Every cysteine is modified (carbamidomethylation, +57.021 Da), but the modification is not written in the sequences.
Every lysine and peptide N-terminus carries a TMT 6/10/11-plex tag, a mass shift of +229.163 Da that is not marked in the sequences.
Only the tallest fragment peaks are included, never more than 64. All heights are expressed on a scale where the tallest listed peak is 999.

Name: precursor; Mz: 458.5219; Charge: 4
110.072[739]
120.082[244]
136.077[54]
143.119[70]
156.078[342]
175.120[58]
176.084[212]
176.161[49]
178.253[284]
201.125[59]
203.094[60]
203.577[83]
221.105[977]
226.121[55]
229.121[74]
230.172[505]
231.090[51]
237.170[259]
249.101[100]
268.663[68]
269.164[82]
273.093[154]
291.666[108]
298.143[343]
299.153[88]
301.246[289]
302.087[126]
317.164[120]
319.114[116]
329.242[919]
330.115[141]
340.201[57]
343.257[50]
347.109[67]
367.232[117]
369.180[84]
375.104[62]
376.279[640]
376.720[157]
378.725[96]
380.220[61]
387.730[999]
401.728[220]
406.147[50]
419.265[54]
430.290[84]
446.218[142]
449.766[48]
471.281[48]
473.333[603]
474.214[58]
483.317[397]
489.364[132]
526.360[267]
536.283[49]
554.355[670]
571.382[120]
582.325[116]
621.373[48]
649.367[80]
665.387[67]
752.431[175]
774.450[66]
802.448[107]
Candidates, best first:
* HNTIGLFGGTDIK, probability 90%
Mods: only the fixed ones
Molecular formula: C77[13C]8H137N19[15N]2O23
Precursor error: +9.8 ppm
Cleavages seen: 5 of 12
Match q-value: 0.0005
From protein: Uncharacterized protein (Dhaf_0992, B8FYG5)
Residues: 253-265
Species: Desulfitobacterium hafniense
Observed mass: 1830.058 Da
Annotated peaks:
- 376.279: y1
- 489.364: y2
- 367.232: b1
- 582.325: b3
- 291.666: b3²⁺
- 752.431: b5
- 376.720: b5²⁺
- 401.728: y6-NH3²⁺
- 110.072: H immonium
- 120.082: F immonium
- 230.172: cleaved tag

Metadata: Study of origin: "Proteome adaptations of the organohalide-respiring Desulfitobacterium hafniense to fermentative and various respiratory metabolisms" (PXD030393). Source species: Desulfitobacterium hafniense DCB-2. Experimental condition: strain: DCB-2; material: cells; extract: OFF-Gel peptide fraction; fraction: 09. The enzyme used for digestion was trypsin. Acquisition: HCD on Orbitrap Fusion Lumos.